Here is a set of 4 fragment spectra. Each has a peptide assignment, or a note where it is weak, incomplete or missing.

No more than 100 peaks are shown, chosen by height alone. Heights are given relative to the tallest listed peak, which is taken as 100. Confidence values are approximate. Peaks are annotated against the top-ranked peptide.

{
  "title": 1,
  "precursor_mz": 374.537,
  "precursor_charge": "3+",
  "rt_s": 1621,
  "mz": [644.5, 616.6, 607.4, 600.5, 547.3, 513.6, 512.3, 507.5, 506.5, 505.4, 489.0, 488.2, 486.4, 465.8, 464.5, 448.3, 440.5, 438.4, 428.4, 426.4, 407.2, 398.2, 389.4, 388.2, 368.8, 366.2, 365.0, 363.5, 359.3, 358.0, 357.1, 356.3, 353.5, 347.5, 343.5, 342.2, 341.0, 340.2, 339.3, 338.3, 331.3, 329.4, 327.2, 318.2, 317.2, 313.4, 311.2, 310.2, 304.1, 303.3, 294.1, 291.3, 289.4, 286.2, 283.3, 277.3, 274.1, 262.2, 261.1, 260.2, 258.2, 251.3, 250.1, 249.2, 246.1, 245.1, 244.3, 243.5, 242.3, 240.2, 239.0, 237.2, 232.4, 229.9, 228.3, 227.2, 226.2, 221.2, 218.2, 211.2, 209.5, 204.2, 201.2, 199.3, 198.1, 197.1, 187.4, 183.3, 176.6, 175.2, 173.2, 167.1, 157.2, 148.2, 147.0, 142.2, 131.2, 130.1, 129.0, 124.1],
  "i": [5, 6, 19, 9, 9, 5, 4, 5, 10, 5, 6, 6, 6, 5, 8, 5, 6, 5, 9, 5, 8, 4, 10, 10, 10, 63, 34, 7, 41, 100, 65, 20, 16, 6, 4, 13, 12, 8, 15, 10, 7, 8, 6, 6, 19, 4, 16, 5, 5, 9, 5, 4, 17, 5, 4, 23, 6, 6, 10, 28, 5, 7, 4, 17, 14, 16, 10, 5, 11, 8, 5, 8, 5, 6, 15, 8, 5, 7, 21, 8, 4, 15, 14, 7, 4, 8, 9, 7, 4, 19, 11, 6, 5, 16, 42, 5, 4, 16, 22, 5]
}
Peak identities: 147.0 y1, 245.1 y4²⁺, 249.2 a2, 303.3 y2, 317.2 b5²⁺, 342.2 y3-H2O, 359.3 y6²⁺, 368.8 parent-H2O³⁺, 388.2 b3-NH3
Peptide: FEKDIEGRK [60%]

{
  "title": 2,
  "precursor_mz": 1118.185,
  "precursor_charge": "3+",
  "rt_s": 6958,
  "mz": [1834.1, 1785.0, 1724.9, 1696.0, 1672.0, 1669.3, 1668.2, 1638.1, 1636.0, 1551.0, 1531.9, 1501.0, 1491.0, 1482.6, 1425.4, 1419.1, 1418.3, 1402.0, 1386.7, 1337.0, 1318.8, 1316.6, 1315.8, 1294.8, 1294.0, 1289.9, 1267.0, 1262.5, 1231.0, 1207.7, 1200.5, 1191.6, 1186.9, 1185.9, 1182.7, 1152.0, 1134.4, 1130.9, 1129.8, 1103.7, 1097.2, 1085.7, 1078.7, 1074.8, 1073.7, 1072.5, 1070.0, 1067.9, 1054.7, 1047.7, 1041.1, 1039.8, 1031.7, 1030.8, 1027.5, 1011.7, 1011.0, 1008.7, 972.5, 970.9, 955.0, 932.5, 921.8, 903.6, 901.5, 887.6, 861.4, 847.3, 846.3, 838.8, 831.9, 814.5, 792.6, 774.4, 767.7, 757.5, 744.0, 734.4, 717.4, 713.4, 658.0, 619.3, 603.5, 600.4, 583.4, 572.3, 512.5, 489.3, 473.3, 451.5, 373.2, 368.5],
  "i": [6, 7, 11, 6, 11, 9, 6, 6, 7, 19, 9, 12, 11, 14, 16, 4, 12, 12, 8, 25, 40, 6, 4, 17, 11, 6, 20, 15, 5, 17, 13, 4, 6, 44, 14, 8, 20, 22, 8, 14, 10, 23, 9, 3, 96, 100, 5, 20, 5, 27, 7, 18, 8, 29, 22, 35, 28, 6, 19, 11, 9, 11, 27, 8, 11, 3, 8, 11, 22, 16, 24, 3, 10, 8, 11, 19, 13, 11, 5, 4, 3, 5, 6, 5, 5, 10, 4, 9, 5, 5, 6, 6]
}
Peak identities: 831.9 b7, 970.9 b17²⁺, 1030.8 y18²⁺, 1054.7 y9-H2O, 1072.5 y9, 1130.9 b10, 1185.9 y10, 1186.9 y10 13C, 1294.0 b11, 1318.8 b23²⁺, 1425.4 y25²⁺, 1491.0 b26²⁺, 1551.0 b13-H2O, 1724.9 b15, 1785.0 y16
Peptide: NEM[Oxidation]LDIVDAIYQM[Oxidation]VGNTVELPEEENTPEK [99%]
Formula: C142H226N34O55S2
Calculated monoisotopic mass: 3351.5374 Da
Backbone bonds with an ion: 11 of 28

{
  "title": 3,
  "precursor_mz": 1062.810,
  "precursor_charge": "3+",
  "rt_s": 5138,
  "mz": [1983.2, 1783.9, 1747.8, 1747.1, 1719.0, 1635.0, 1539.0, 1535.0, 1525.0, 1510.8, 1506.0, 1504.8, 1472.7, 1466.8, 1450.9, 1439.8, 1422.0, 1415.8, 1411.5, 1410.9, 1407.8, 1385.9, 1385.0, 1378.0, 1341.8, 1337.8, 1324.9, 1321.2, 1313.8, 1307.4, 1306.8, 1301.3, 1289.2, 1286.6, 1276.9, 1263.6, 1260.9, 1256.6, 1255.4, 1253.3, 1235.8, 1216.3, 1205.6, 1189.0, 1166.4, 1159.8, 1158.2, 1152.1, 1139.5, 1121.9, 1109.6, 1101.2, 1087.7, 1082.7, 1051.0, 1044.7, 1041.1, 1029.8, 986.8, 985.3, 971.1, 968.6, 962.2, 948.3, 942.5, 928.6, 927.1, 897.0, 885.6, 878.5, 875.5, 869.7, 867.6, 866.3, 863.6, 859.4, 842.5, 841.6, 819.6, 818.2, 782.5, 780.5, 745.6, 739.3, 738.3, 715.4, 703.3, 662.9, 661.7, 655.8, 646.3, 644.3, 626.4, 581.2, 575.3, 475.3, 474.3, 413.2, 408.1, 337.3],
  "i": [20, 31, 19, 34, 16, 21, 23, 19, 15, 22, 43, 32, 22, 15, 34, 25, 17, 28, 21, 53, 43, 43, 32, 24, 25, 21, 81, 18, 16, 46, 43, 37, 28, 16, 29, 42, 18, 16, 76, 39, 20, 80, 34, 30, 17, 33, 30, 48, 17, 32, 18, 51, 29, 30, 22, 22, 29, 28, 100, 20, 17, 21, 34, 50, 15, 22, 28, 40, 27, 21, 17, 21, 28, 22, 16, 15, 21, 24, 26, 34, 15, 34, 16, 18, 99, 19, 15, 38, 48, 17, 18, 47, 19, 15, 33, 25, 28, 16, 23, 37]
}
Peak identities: 474.3 y4, 575.3 y5, 661.7 b7, 738.3 y6, 739.3 y6 13C, 867.6 y7-H2O, 885.6 y7, 968.6 y8-H2O, 986.8 y8, 1044.7 b21²⁺, 1101.2 b22²⁺, 1216.3 b24-H2O²⁺, 1263.6 y23²⁺, 1306.8 b25²⁺, 1324.9 y11, 1415.8 b15-H2O, 1439.8 y12, 1450.9 y26²⁺, 1504.8 b16, 1747.8 b18
Peptide: AGSAFLNPEGDSGTEAENDPQLTFYTDPSR [90%]
Formula: C136H200N36O53
Calculated monoisotopic mass: 3185.4061 Da
Backbone bonds with an ion: 11 of 29

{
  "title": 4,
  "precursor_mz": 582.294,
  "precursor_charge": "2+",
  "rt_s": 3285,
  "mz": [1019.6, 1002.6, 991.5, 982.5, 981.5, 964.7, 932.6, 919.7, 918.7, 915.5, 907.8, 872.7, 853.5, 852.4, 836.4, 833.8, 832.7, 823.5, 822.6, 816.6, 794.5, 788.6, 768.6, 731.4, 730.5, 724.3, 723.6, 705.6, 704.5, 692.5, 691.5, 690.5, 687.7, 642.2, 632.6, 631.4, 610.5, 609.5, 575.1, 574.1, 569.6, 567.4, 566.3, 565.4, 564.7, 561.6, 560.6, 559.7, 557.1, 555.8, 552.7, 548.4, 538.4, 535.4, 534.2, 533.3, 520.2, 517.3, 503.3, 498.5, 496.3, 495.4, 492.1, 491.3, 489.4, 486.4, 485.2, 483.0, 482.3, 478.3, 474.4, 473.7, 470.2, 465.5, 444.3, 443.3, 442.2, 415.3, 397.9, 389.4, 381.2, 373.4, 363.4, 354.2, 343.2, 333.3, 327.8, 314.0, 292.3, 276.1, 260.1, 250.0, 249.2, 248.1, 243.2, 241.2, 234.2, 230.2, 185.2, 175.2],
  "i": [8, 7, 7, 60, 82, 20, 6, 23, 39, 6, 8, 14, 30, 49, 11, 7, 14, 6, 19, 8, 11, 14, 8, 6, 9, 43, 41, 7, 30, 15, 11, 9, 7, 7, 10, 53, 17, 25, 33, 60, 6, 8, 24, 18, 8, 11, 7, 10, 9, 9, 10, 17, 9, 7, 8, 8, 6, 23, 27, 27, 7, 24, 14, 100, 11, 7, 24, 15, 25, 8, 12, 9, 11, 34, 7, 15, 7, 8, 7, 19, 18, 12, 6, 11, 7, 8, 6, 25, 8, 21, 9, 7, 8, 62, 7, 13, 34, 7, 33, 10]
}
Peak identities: no ion series assigned
Peptide: none found

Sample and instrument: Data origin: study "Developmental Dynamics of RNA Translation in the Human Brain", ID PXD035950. Species of origin: Homo sapiens. Digestion of the proteins employed trypsin. These are CID spectra acquired on LTQ Orbitrap Velos. Fragment masses are of low resolution, good to about 0.5 m/z.